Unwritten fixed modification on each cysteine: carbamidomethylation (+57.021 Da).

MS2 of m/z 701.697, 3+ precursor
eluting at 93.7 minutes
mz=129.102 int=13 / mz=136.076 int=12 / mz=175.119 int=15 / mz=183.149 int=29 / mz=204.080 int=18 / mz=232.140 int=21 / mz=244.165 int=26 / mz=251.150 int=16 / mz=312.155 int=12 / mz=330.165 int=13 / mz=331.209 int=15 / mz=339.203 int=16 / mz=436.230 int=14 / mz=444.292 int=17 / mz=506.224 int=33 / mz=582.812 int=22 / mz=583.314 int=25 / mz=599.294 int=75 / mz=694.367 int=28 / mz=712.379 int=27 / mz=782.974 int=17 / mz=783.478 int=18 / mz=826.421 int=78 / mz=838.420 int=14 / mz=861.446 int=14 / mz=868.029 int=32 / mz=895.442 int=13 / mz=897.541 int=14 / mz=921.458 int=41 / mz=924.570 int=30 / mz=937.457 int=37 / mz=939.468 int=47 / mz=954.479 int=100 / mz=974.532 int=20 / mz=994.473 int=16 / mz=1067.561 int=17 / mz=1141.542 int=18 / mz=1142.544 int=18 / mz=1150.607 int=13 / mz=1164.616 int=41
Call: IHTWGVSGTPIQNIYNFR
Certainty: almost certain, 99%
Molecular formula: C97H143N27O26
Monoisotopic mass: 2102.0698 Da
Bond coverage: 11 of 17
Protein: Uncharacterized ATP-dependent helicase IRC20 (IRC20, Q06554)
Protein's organism: Saccharomyces cerevisiae
Neutral mass: 2102.069 Da
What each peak is: 175.119 = y1, 436.230 = y3, 599.294 = y4, 712.379 = y5, 826.421 = y6, 954.479 = y7, 1067.561 = y8, 1164.616 = y9, 582.812 = y9^2, 251.150 = b2, 694.367 = b6, 838.420 = b8, 939.468 = b9, 937.457 = y7-17, 921.458 = b9-18, 339.203 = PIQ internal, 136.076 = Y immonium, 583.314 = y9^2 iso1

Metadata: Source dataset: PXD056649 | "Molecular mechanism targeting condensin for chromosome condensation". This one is from Saccharomyces cerevisiae. Conditions of this sample: material: recombinant full-length Sgo1 with condensin holo-complex; treatment: BS3 crosslinking; extract: gel band, GluC then trypsin digest. The proteins were cleaved with trypsin. MS instrument: Orbitrap Fusion Lumos.